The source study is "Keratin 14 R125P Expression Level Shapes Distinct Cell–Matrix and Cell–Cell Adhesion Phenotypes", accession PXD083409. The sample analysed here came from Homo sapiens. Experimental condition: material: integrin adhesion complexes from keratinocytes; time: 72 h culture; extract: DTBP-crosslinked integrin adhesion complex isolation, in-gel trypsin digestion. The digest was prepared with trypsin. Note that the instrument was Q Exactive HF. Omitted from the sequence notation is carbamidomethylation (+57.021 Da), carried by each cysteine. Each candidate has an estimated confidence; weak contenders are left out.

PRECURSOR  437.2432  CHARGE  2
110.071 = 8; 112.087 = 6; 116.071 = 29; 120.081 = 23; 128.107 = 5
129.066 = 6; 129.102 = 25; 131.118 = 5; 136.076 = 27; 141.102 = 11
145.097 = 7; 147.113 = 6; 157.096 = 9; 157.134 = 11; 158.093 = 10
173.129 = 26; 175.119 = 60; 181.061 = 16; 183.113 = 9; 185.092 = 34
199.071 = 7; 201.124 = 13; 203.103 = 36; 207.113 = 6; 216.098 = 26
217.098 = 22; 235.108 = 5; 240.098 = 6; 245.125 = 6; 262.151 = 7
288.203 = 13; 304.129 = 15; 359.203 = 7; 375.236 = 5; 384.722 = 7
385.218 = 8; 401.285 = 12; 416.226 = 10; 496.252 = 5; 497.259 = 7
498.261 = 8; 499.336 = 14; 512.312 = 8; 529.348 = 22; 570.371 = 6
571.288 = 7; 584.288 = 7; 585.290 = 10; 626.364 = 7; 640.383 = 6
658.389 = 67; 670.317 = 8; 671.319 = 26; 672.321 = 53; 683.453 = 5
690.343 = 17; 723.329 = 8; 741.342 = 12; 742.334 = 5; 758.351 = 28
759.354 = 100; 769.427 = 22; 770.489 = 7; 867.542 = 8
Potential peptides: {"SQEQLIR": 0.99}
PTMs: none
Chemical formula: C36H64N12O13
Calculated monoisotopic mass: 872.4716 Da
Mass error: +0.3 ppm
Bond coverage: 5 of 6
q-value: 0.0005
Taxon: Homo sapiens
Precursor neutral mass: 872.472 Da
Annotated peaks:
112.09: imm(R-NH3)
158.09: y1-NH3
175.12: y1
199.07: b2-NH3
216.10: b2
288.20: y2
384.72: y6-H2O(2+)
385.22: y6-NH3(2+)
401.29: y3
529.35: y4
640.38: y5-H2O
658.39: y5
769.43: y6-NH3